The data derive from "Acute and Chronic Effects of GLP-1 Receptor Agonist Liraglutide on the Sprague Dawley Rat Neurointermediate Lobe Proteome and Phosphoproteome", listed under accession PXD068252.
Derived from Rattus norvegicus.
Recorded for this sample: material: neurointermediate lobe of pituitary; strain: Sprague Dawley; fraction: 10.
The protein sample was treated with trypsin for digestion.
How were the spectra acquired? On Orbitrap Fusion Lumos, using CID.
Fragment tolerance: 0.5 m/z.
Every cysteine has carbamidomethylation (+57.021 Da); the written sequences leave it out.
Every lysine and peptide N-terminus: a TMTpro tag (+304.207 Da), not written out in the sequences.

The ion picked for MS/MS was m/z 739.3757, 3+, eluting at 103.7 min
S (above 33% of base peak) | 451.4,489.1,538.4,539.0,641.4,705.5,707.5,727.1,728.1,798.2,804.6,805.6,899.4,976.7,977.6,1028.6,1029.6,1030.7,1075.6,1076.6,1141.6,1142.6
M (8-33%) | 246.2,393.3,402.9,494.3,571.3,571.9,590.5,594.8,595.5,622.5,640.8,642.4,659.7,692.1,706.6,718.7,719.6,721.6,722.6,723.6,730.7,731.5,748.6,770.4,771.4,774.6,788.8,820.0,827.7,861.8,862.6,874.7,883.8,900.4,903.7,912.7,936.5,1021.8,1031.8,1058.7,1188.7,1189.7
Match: TLADVN[Deamidated]GVIEEEFTM[Oxidation]AR
Probability correct: 90%
Modified residues: deamidation on N6 and oxidation on M15
Calculated monoisotopic mass: 2215.1003 Da
Precursor mass error: +2.2 ppm
Intensity explained: 52%
Backbone bonds with an ion: 13 of 16
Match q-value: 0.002
Source protein: Kinesin heavy chain isoform 5C (Kif5c, P56536)
Location: 571-587
Organism: Rattus norvegicus
Ions assigned: 246.2 [y2], 393.3 [y3], 494.3 [y4], 538.4 [b8 2+], 571.3 [y9 2+], 590.5 [b3], 594.8 [b9 2+], 641.4 [y5], 642.4 [y5 isotope], 659.7 [b10 2+], 705.5 [b4], 706.6 [b4 isotope], 770.4 [y6], 788.8 [b12 2+], 804.6 [b5], 805.6 [b5 isotope], 899.4 [y7], 900.4 [y7 isotope], 903.7 [b14-H2O 2+], 912.7 [b14 2+], 976.7 [b7], 1021.8 [b16 2+], 1028.6 [y8], 1029.6 [y8 isotope], 1058.7 [b8-NH3], 1075.6 [b8], 1076.6 [b8 isotope], 1141.6 [y9], 1188.7 [b9], 1189.7 [b9 isotope]